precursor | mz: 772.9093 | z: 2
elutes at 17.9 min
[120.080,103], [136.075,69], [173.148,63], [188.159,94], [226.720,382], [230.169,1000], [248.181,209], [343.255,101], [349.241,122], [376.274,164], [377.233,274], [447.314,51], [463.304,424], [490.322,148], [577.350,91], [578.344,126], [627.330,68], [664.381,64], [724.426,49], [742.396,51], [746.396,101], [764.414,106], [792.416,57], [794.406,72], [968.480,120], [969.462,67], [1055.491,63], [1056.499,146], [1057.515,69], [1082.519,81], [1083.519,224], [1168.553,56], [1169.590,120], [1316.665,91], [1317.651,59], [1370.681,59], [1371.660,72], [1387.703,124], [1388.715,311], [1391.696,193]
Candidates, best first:
1) [+229.1629]-FLSSSSEDSK[+229.1629] (prob. 99%)
Mods: a TMT 6/10/11-plex tag on the N-terminus and a TMT 6/10/11-plex tag on K10
Chemical formula: C61[13C]8H111N13[15N]2O24
Explained intensity: 51%
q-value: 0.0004
Fragment ions: imm. F at 120.08, cleaved tag at 230.17, a1 at 349.24, y1 at 376.27, b1 at 377.23, y2 at 463.30, b2 at 490.32, b3 at 577.35, y3 at 578.34, b4 at 664.38, precursor-NH3²⁺ at 764.41, y5 at 794.41, y7 at 968.48, y8 at 1055.49, b8 at 1082.52

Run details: Biological source: Arabidopsis thaliana. Sample details: material: whole seedlings. Digested with trypsin. Recorded with HCD fragmentation (instrument: Q Exactive).